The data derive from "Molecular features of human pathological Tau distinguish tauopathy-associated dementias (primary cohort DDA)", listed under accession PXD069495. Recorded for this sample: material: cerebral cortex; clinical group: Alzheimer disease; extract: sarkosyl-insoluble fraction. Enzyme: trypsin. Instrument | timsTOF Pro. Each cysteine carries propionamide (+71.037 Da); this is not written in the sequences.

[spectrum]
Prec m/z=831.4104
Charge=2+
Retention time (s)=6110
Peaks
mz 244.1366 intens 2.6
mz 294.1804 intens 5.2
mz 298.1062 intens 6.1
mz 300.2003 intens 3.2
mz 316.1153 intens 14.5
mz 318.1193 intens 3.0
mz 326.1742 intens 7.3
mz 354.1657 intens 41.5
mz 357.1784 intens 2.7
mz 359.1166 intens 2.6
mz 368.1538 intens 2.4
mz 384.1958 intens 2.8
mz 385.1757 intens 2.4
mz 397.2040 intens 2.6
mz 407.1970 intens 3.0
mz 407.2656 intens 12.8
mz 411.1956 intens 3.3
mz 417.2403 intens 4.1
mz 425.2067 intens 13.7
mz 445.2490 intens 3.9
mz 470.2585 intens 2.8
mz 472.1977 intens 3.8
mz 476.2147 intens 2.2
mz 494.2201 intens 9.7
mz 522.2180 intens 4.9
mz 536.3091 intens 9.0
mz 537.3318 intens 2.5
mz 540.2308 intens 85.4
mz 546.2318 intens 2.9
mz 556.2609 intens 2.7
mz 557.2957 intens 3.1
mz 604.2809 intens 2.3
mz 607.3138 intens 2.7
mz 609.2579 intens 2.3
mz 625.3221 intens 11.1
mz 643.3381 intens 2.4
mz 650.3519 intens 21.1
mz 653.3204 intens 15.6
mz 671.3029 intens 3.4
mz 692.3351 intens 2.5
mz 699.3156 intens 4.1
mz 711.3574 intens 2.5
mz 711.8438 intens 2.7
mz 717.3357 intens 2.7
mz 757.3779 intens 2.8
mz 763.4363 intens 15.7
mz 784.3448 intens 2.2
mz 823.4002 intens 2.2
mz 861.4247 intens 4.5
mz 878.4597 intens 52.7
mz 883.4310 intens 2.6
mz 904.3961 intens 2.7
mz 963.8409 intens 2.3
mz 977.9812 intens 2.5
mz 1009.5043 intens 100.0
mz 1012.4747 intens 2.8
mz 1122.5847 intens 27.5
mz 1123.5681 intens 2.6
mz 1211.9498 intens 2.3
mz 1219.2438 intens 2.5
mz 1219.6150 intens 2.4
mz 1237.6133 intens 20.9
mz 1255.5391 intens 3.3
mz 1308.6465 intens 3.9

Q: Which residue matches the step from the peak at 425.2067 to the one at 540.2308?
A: Gap 115.0241: aspartate (D), residue mass 115.0269.

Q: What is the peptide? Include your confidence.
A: [-17.0265]-QLEADIMDINEIFK
Certainty: confident, 99%

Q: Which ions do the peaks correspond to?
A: 1009.5043: y(8) | 540.2308: b(5) | 878.4597: y(7) | 354.1657: b(3) | 1122.5847: y(9) | 650.3519: y(5) | 1237.6133: y(10) | 763.4363: y(6) | 653.3204: b(6) | 316.1153: internal EAD | 425.2067: b(4) | 407.2656: y(3) | 625.3221: a(6) | 536.3091: y(4) | 326.1742: a(3) | 298.1062: internal EAD-H2O | 294.1804: y(2) | 522.2180: b(5)-H2O | 861.4247: y(7)-NH3 | 1308.6465: y(11) | 1255.5391: b(11) | 407.1970: b(4)-H2O | 470.2585: internal INEI | 1012.4747: b(9) | 357.1784: internal INE | 1219.6150: y(10)-H2O | 784.3448: b(7)

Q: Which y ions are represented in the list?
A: y2, y3, y4, y5, y6, y7, y8, y9, y10 and y11.